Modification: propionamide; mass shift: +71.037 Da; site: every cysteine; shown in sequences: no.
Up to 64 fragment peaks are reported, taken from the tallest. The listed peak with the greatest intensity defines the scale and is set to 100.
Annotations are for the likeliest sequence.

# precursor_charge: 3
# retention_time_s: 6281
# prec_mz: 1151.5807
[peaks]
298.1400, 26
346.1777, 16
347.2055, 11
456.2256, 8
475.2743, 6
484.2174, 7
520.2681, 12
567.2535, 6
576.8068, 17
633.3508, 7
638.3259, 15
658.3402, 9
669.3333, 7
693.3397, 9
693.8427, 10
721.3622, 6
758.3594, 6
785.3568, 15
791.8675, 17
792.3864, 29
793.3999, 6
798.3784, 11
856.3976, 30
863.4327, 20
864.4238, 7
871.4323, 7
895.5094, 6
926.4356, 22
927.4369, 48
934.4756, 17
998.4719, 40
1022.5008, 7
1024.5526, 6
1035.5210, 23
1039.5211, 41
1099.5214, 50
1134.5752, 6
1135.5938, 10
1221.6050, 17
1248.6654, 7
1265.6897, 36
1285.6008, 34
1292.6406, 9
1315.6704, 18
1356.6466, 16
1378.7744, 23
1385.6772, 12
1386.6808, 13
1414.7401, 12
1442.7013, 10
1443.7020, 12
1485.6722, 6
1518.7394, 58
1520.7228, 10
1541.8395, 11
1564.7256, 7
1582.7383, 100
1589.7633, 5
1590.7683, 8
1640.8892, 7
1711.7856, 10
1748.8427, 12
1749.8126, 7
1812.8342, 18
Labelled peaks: internal-PEA at 298.1400; y3 at 347.2055; internal-PEAW at 484.2174; y5 at 638.3259; internal-PALSNW at 669.3333; y6-CH4SO at 721.3622; y6 at 785.3568; y14 2+ at 791.8675; y7 at 856.3976; y8-CH4SO at 863.4327; b8 at 895.5094; y8 at 927.4369; y9-CH4SO at 934.4756; y9 at 998.4719; b9 at 1024.5526; y10-CH4SO at 1035.5210; y10 at 1099.5214; b10-H2O at 1134.5752; b10-NH3 at 1135.5938; y11-CH4SO at 1221.6050; b11-NH3 at 1248.6654; b11 at 1265.6897; y11 at 1285.6008; y12-CH4SO at 1292.6406; y12 at 1356.6466; b12 at 1378.7744; y13 at 1485.6722; y14-CH4SO at 1518.7394; y26-H2O 2+ at 1520.7228; b13 at 1541.8395; y14-H2O at 1564.7256; y14 at 1582.7383; b14 at 1640.8892; y15 at 1711.7856; y16 at 1812.8342
Peptide: IIPALSNWEQILYVTEPEAWTAAAM(+15.99)YQATR (99%)
Modified residues: oxidation on M25
Mass error: +2.3 ppm
Bond coverage: 18 of 29
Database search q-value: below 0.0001
Species: Homo sapiens
Residues whose order the peaks leave open: I1-W8, Q10-I11, Y26-Q27, A28-R30

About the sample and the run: The analysed material came from Homo sapiens. Proteins were subjected to digestion with trypsin. MS2 spectra: HCD, acquired on Q Exactive HF.